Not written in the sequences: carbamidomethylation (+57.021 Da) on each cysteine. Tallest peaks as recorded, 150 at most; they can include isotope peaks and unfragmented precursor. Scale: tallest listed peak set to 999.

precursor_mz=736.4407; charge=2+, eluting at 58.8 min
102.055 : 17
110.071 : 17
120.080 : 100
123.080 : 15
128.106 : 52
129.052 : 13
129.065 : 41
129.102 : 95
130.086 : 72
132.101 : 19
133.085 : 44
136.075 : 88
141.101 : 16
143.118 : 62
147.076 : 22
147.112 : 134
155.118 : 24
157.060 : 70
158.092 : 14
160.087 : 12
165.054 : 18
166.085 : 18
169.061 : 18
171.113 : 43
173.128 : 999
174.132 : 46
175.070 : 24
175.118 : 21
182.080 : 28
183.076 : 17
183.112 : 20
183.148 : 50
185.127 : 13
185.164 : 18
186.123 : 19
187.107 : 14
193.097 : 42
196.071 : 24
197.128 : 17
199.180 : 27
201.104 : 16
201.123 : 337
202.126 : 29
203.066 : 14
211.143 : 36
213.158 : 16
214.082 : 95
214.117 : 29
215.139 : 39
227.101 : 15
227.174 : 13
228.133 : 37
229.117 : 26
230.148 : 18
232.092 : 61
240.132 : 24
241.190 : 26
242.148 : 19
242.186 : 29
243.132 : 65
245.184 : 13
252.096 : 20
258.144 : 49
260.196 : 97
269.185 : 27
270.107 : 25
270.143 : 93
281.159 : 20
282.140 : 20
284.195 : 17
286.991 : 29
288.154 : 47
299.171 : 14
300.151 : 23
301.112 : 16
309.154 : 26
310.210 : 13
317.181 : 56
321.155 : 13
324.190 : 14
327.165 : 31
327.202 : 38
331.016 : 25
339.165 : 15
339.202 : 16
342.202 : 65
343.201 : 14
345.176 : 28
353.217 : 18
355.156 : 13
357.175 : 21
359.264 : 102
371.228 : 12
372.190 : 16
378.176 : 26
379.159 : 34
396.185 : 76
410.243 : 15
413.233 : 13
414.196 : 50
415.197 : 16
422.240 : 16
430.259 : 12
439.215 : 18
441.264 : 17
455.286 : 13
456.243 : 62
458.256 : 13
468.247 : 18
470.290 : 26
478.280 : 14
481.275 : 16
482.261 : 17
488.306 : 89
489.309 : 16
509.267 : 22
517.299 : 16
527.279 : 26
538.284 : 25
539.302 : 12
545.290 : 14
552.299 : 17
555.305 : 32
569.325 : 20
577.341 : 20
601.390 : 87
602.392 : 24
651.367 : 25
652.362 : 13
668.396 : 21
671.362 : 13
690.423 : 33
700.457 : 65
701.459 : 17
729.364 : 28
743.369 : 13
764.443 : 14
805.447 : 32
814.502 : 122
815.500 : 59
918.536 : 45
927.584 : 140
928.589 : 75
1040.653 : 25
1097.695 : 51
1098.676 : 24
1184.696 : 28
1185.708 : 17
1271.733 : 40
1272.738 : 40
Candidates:
- SLSSGLLNVLEVLK (confident)
PTMs: none | Chemical formula: C66H118N16O21 | Measured neutral mass: 1470.867 Da | Order not fixed by the main ion series: S1-L2, G5-L6
Assigned peaks:
  102.06 Imm-E
  129.10 y1-H2O
  130.09 y1-NH3
  143.12 int(GL-CO)
  147.08 int(SS-CO)
  147.11 y1
  157.06 int(SS-H2O)
  171.11 int(GL)
  173.13 a2
  174.13 a2 iso1
  175.07 int(SS)
  183.11 b2-H2O
  185.16 int(VL-CO)
  186.12 int(NV-CO)
  199.18 int(LL-CO)
  201.12 b2
  202.13 b2 iso1
  213.16 int(VL)
  214.08 int(SSG-H2O)
  214.12 int(NV)
  215.14 int(LE-CO)
  227.17 int(LL)
  228.13 int(LN)
  229.12 int(EV)
  232.09 int(SSG)
  240.13 int(SGL-H2O)
  242.19 y2-H2O
  243.13 int(LE)
  258.14 int(SGL)
  260.20 y2
  270.14 b3-H2O
  284.20 int(GLL)
  288.15 b3
  324.19 int(VLE-H2O)
  327.20 int(LNV)
  342.20 int(VLE)
  345.18 int(LSSG)
  357.18 b4-H2O
  359.26 y3
  371.23 int(SGLL)
  414.20 b5-H2O
  415.20 b5-H2O iso1
  455.29 y8-H2O 2+
  456.24 int(NVLE)
  470.29 y4-H2O
  488.31 y4
  489.31 y4 iso1
  517.30 a6
  527.28 b6-H2O
  545.29 b6
  601.39 y5
  602.39 y5 iso1
  700.46 y6
  701.46 y6 iso1
  814.50 y7
  815.50 y7 iso1
  927.58 y8
  928.59 y8 iso1
  1097.70 y10

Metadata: Experimental condition: genotype: wild type. Digestion enzyme: trypsin. Note that fragmentation was by HCD.